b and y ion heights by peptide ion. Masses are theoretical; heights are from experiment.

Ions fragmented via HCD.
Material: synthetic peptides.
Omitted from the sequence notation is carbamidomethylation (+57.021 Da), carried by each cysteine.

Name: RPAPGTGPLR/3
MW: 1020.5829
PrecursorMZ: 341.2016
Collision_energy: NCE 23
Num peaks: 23
175.119 120 y1
193.132 360 y3²⁺
211.629 30 b4²⁺
221.642 160 y4²⁺
240.140 30 b5²⁺
254.161 539 b2
272.166 70 y5²⁺
288.203 170 y2
290.664 40 b6²⁺
319.174 30 b7²⁺
325.198 999 b3
349.203 190 y7²⁺
384.722 30 y8²⁺
385.256 969 y3
424.243 10 b9²⁺
442.277 729 y4
479.272 539 b5
543.325 170 y5
580.320 120 b6
600.346 270 y6
637.342 60 b7
697.399 20 y7
847.478 10 b9

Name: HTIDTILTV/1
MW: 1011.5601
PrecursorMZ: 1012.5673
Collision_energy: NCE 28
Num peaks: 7
239.114 380 b2
352.198 150 b3
467.225 320 b4
568.273 529 b5
681.357 999 b6
794.441 839 b7
895.488 440 b8

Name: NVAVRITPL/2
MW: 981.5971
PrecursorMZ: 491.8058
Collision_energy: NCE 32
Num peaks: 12
214.119 180 b2
229.155 470 y2
285.156 50 b3
327.208 30 b6²⁺
330.202 30 y3
540.325 50 b5
599.388 60 y5
653.409 30 b6
698.456 170 y6
754.457 180 b7
769.493 999 y7
868.561 20 y8

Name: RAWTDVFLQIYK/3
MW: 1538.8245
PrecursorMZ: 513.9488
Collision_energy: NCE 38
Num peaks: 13
147.113 90 y1
228.146 30 b2
310.176 200 y2
414.225 60 b3
423.260 100 y3
515.273 50 b4
551.319 100 y4
630.299 999 b5
664.403 160 y5
729.368 180 b6
811.471 110 y6
876.436 70 b7
1117.579 10 b9